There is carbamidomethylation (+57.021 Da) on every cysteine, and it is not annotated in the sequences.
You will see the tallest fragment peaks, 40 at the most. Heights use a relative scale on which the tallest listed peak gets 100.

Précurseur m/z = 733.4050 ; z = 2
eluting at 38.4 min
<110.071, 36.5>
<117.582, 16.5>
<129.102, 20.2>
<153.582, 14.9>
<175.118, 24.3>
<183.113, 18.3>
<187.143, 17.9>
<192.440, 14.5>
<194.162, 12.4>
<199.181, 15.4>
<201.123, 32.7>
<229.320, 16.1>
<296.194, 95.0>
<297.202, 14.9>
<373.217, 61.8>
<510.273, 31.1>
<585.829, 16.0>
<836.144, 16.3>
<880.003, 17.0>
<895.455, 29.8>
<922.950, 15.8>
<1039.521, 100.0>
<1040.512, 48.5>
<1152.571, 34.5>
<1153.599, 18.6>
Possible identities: {"VTILGSGTNLHPTR": "90%"}
Chemical formula: C63H108N20O20
Calculated monoisotopic mass: 1464.8049 Da
Explained intensity: 54%
Backbone bonds with an ion: 5 of 13
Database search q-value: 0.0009
Peaks accounted for:
mz,ion
175.118,y1
373.217,y3
510.273,y4
1039.521,y10
201.123,b2
183.113,b2-H2O
296.194,b3-H2O
110.071,imm. H

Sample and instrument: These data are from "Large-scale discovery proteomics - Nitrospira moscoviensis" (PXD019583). Species sampled: Nitrospira moscoviensis. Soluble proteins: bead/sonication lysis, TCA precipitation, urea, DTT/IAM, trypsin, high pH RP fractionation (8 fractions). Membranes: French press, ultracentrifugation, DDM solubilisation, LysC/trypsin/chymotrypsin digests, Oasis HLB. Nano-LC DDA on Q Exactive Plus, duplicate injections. Sample details: run type: fraction series; strain: M-1; genome: NZ_CP011801.1; material: cells; medium: NOB mineral salts medium with nitrite; setting: membrane bioreactor, steady state; extract: soluble protein fraction, high pH reversed-phase fractionated; fraction: high pH fraction 6. Proteolysis: trypsin.